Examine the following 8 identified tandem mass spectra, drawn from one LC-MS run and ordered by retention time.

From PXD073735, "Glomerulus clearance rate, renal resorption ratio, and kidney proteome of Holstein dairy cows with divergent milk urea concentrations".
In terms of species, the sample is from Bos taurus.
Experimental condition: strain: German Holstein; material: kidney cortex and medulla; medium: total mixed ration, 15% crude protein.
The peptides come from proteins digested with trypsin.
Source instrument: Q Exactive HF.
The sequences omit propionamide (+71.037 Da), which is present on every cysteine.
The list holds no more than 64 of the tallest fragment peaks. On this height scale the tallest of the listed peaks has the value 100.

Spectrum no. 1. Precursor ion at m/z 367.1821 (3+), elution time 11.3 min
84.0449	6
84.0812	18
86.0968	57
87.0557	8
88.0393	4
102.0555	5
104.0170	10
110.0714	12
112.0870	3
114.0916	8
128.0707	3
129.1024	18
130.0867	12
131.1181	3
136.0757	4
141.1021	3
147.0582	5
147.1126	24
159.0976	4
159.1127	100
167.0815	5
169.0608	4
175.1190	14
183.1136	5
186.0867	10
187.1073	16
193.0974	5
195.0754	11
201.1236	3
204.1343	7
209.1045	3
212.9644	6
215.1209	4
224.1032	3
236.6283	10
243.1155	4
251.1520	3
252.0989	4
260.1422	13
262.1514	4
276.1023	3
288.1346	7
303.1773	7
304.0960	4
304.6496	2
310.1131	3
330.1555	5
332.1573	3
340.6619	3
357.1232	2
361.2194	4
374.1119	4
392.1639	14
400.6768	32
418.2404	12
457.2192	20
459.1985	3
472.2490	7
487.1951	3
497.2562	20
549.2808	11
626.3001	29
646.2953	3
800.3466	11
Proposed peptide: SVLCEGHQR 99%
Precursor error: +0.4 ppm
Intensity explained: 55%
Cleavages seen: 6 of 8
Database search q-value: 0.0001
Source protein: Probable cytosolic iron-sulfur protein assembly protein CIAO1 (CIAO1, Q32PJ6)
Species: Bos taurus
Peaks accounted for:
immonium E-H2O	84.0449
immonium L/I	86.0968
immonium E	102.0555
immonium H	110.0714
immonium R-NH3	112.0870
a2	159.1127
y1	175.1190
b2	187.1073
internal-CE-CO	276.1023
y2	303.1773
internal-CE	304.0960
y5-H2O^2+	304.6496
y6-NH3^2+	392.1639
y6^2+	400.6768
y7^2+	457.2192
y4	497.2562
y5	626.3001
y6	800.3466

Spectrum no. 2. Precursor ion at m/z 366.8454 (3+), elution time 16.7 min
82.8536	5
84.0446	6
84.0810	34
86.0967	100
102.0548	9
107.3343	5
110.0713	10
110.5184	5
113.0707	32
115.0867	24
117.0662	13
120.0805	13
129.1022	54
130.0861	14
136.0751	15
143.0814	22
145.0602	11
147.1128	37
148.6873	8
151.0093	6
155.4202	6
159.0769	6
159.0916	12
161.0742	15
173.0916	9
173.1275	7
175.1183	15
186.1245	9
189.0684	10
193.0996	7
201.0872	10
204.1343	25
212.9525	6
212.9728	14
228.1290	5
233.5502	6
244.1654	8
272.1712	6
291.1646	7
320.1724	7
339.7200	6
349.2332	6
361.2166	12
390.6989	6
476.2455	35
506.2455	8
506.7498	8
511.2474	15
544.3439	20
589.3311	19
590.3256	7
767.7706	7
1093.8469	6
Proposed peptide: SGEWKGYSGK 99%
Precursor error: +0.2 ppm
Intensity explained: 37%
Cleavages seen: 7 of 9
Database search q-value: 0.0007
Source protein: Glucose-6-phosphate isomerase (GPI, Q3ZBD7)
Species: Bos taurus
Peaks accounted for:
immonium E-H2O	84.0446
immonium K-NH3	84.0810
immonium E	102.0548
a2	117.0662
y1-H2O	129.1022
y1-NH3	130.0861
immonium Y	136.0751
b2	145.0602
y1	147.1128
immonium W	159.0916
y2-H2O	186.1245
y2	204.1343
y3	291.1646
y6^2+	320.1724
y9^2+	506.2455
y9^2+ isotope	506.7498
y5	511.2474

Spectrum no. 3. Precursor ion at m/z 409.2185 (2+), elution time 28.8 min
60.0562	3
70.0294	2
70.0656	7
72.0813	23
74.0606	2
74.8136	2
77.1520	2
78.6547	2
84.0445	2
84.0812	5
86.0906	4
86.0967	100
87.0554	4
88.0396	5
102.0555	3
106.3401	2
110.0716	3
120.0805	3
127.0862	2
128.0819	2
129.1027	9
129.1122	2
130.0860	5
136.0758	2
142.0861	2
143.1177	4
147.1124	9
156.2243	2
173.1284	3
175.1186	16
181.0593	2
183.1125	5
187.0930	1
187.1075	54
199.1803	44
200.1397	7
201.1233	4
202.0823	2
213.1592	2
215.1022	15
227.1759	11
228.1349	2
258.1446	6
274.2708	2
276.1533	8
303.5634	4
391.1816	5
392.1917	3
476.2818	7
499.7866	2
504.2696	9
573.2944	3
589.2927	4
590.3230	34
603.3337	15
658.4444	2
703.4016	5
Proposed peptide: DVVLDEK 99%
Precursor error: -0.6 ppm
Intensity explained: 57%
Cleavages seen: 5 of 6
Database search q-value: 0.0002
Source protein: Myoferlin (MYOF, F1N3I4)
Species: Bos taurus
Peaks accounted for:
immonium V	72.0813
immonium E-H2O	84.0445
immonium K-NH3	84.0812
immonium L/I	86.0967
a1	88.0396
immonium E	102.0555
y1-H2O	129.1027
y1-NH3	130.0860
y1	147.1124
a2	187.1075
internal-VL	213.1592
b2	215.1022
y2-H2O	258.1446
y2	276.1533
y3	391.1816
y4	504.2696
y5	603.3337

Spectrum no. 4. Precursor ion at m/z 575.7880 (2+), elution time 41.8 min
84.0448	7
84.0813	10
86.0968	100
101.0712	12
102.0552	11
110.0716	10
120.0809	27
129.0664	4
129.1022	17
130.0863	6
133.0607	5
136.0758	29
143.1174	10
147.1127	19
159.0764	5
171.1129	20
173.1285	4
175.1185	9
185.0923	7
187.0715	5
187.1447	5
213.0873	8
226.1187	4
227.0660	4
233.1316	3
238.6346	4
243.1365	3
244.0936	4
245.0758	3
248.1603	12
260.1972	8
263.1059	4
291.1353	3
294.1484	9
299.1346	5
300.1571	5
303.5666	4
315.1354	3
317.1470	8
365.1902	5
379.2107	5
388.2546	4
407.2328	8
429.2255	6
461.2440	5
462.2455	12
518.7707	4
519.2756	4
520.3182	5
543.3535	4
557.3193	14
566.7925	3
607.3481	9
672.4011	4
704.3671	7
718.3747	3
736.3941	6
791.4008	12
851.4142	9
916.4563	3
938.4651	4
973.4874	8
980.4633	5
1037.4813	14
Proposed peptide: LGEDESLLM(+15.99)K 99%
Precursor error: +2.3 ppm
Intensity explained: 50%
Cleavages seen: 9 of 9
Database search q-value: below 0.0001
Source protein: Protein phosphatase 6 regulatory subunit 3 (PPP6R3, A0A3Q1MMR9)
Species: Bos taurus
Peaks accounted for:
immonium E-H2O	84.0448
immonium K-NH3	84.0813
immonium L/I	86.0968
immonium E	102.0552
y1-H2O	129.1022
y1-NH3	130.0863
a2	143.1174
y1	147.1127
b2	171.1129
y2	294.1484
b3	300.1571
y3	407.2328
internal-SLLM(+15.99)	461.2440
y4	520.3182
y5-CH4SO	543.3535
y5	607.3481
y6-H2O	718.3747
y6	736.3941
y7	851.4142
y9-CH4SO	973.4874
y8	980.4633
y9	1037.4813

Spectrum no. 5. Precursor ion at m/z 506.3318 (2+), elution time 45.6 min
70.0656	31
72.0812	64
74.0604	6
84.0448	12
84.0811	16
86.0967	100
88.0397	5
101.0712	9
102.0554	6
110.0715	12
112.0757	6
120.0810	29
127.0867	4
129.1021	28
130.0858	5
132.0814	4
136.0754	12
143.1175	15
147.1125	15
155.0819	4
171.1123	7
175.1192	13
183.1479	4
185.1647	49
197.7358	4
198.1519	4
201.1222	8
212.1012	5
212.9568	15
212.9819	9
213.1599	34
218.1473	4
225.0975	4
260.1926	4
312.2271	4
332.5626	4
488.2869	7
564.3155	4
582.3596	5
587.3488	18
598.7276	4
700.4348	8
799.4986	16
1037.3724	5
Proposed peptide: VIVIVGNVAK 99%
Precursor error: +0.2 ppm
Intensity explained: 64%
Cleavages seen: 6 of 9
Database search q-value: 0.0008
Source protein: TBC domain-containing protein kinase-like protein (TBCK, F1MSR5)
Species: Bos taurus
Peaks accounted for:
immonium V	72.0812
immonium K-NH3	84.0811
immonium L/I	86.0967
y1-H2O	129.1021
y1-NH3	130.0858
internal-VA-CO	143.1175
y1	147.1125
internal-VA	171.1123
a2	185.1647
y2-NH3	201.1222
b2	213.1599
y2	218.1473
b3	312.2271
y5	488.2869
y6	587.3488
y7	700.4348
y8	799.4986

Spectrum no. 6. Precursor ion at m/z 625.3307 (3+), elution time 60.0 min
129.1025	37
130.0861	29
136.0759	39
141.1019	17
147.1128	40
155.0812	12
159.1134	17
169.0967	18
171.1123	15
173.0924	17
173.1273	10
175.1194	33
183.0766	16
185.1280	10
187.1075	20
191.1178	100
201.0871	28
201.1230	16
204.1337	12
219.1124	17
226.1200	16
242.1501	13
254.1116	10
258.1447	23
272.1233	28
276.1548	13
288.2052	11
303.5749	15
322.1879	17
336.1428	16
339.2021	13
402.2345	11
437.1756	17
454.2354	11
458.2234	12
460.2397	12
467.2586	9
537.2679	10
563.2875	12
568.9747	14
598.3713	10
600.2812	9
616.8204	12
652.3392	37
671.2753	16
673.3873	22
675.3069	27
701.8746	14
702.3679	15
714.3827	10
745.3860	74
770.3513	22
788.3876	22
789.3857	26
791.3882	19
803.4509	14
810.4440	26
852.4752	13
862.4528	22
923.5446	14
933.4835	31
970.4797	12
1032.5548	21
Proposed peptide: EAALSVAEAVADKTELEK 99%
Precursor error: +1.2 ppm
Intensity explained: 36%
Cleavages seen: 11 of 17
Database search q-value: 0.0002
Source protein: Ran GTPase-activating protein 1 (RANGAP1, A0A3Q1NF03)
Species: Bos taurus
Peaks accounted for:
y1-H2O	129.1025
y1-NH3	130.0861
y1	147.1128
a2	173.0924
b2-H2O	183.0766
b2	201.0871
internal-AVA	242.1501
b3-H2O	254.1116
y2-H2O	258.1447
b3	272.1233
y2	276.1548
y11^2+	616.8204
y12^2+	652.3392
y13^2+	701.8746
y14^2+	745.3860
y7	862.4528
y8	933.4835
y9	1032.5548

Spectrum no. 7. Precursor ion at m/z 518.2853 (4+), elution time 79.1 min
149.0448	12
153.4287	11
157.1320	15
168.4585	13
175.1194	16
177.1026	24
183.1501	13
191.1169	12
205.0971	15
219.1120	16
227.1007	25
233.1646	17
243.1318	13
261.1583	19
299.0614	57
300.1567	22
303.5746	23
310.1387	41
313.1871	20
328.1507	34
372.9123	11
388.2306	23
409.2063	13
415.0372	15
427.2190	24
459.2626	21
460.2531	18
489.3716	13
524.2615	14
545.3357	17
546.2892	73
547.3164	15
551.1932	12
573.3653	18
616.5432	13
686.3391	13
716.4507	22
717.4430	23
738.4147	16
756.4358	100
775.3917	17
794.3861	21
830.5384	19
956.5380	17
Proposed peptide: IAQFLSDIPETVPLSAVNR 99%
Precursor error: -1.7 ppm
Intensity explained: 45%
Cleavages seen: 9 of 18
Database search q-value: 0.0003
Source protein: Acetyl-CoA acyltransferase 1 (ACAA1, Q3ZC41)
Species: Bos taurus
Peaks accounted for:
a2	157.1320
y1	175.1194
internal-PET-H2O	310.1387
b3	313.1871
internal-PET	328.1507
y3	388.2306
internal-PETV	427.2190
y4	459.2626
b4	460.2531
y5	546.2892
y7-H2O	738.4147
y7	756.4358
b7	775.3917
y9	956.5380

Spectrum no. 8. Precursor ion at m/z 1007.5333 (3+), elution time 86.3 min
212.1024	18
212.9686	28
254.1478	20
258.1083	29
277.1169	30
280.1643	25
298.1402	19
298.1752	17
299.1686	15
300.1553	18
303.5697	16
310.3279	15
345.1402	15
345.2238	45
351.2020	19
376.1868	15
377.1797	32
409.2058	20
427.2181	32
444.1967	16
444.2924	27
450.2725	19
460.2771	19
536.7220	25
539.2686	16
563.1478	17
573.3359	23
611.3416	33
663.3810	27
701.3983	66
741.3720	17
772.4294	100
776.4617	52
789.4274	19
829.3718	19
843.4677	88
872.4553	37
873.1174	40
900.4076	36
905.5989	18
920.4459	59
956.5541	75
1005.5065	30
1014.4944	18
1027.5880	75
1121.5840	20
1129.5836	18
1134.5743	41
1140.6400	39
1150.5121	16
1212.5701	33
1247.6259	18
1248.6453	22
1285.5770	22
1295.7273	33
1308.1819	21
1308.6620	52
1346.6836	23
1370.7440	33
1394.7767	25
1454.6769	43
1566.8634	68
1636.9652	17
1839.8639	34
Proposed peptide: TQDVNYM(+15.99)FGIVGIPVTEIALAAQEVGIR 90%
Precursor error: +3.0 ppm
Intensity explained: 38%
Cleavages seen: 10 of 27
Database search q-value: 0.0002
Source protein: 2-hydroxyacyl-CoA lyase 1 (HACL1, F1MVP8)
Species: Bos taurus
Peaks accounted for:
b2-H2O	212.1024
internal-PVT-H2O	280.1643
internal-PVT	298.1752
b3	345.1402
y3	345.2238
y6^2+	351.2020
internal-VNY	377.1797
internal-PVTE	427.2181
y4	444.2924
y5	573.3359
internal-PVTEIA	611.3416
y6	701.3983
y7	772.4294
y8	843.4677
y9	956.5541
y10	1027.5880
y15	1566.8634